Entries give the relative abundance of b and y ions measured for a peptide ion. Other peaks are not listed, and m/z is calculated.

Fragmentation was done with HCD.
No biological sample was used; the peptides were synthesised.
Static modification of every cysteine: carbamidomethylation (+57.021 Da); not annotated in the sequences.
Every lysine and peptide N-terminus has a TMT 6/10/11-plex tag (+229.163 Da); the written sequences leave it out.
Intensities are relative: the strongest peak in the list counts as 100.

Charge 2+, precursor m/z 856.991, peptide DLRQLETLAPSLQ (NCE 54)
147.076 66 y(1)
260.160 9 y(2)
345.197 100 b(1)
458.281 20 b(2)
492.787 12 b(6)++
543.311 2 b(7)++
614.382 16 b(3)
742.441 2 b(4)
855.525 1 b(5)
984.568 3 b(6)

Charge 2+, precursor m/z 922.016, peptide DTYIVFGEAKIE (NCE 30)
345.197 31 b(1)
446.245 25 b(2)
609.308 50 b(3)
618.402 16 y(3)
689.440 29 y(4)
722.392 70 b(4)
791.948 100 b(10)++
818.482 7 y(5)
821.461 64 b(5)
848.490 94 b(11)++
875.504 54 y(6)
968.529 29 b(6)
1022.572 58 y(7)
1025.551 6 b(7)
1121.640 48 y(8)
1154.593 16 b(8)
1225.630 8 b(9)
1234.724 18 y(9)
1397.788 10 y(10)
1498.835 10 y(11)

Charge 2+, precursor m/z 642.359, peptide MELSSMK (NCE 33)
361.211 73 b(1)
376.276 82 y(1)
462.257 20 y(6)++
490.253 100 b(2)
507.316 17 y(2)
594.348 43 y(3)
603.337 60 b(3)
681.380 78 y(4)
690.369 26 b(4)
777.401 25 b(5)
794.464 63 y(5)
908.442 15 b(6)
923.507 70 y(6)

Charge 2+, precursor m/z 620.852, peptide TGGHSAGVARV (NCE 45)
274.187 5 y(2)
331.218 12 b(1)
335.180 41 b(5)++
345.224 8 y(3)
370.698 19 b(6)++
388.239 9 b(2)
399.209 100 b(7)++
445.261 25 b(3)
448.743 11 b(8)++
501.314 9 y(5)
562.312 11 b(10)++
572.352 7 y(6)
582.320 18 b(4)
659.383 11 y(7)
669.352 10 b(5)
740.389 9 b(6)
796.442 5 y(8)
797.410 20 b(7)
853.464 5 y(9)
896.479 5 b(8)
910.485 10 y(10)

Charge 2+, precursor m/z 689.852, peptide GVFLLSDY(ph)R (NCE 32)
175.119 9 y(1)
287.192 6 b(1)
386.260 13 b(2)
418.149 100 y(2)
533.176 2 y(3)
533.328 11 b(3)
620.208 6 y(4)
646.413 17 b(4)
733.292 4 y(5)
759.497 12 b(5)
846.376 6 y(6)
846.529 4 b(6)
961.556 52 b(7)
993.444 7 y(7)
1092.513 2 y(8)

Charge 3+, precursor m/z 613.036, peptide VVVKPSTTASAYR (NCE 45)
175.119 87 y(1)
329.239 100 b(1)
338.182 9 y(2)
409.219 8 y(3)
428.307 79 b(2)
442.820 48 b(4)++
496.251 9 y(4)
527.375 37 b(3)
534.863 10 b(6)++
567.289 12 y(5)
585.387 14 b(7)++
635.910 20 b(8)++
655.867 9 y(10)++
668.336 11 y(6)
671.429 15 b(9)++
705.401 6 y(11)++
714.945 11 b(10)++
750.464 1 b(11)++
754.935 9 y(12)++
769.384 8 y(7)
831.995 2 b(12)++
856.416 12 y(8)
953.469 87 y(9)
1310.727 5 y(10)
1409.795 3 y(11)
1508.863 5 y(12)

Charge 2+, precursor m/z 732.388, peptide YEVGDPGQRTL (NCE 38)
233.150 1 y(2)
389.251 1 y(3)
393.234 8 b(1)
422.220 4 y(8)++
522.276 13 b(2)
574.331 2 y(5)
621.345 5 b(3)
671.383 100 y(6)
678.366 4 b(4)
793.393 64 b(5)
942.500 1 y(9)
947.467 1 b(7)

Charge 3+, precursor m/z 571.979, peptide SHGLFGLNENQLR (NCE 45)
175.119 28 y(1)
227.634 97 b(2)++
256.145 55 b(3)++
288.203 8 y(2)
312.687 10 b(4)++
317.202 24 b(1)
386.221 1 b(5)++
387.199 1 y(6)++
414.732 4 b(6)++
416.262 5 y(3)
454.261 25 b(2)
511.283 100 b(3)
530.305 15 y(4)
624.367 22 b(4)
659.347 9 y(5)
771.435 3 b(5)
773.390 19 y(6)
828.457 4 b(6)
886.474 4 y(7)
943.496 12 y(8)
1090.564 4 y(9)

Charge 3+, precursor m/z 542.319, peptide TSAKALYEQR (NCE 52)
175.119 100 y(1)
303.178 93 y(2)
331.218 23 b(1)
418.250 25 b(2)
423.776 61 b(4)++
432.220 5 y(3)
459.295 53 b(5)++
489.287 18 b(3)
515.837 16 b(6)++
595.283 8 y(4)
597.368 1 b(7)++
708.367 5 y(5)
779.405 7 y(6)
846.545 3 b(4)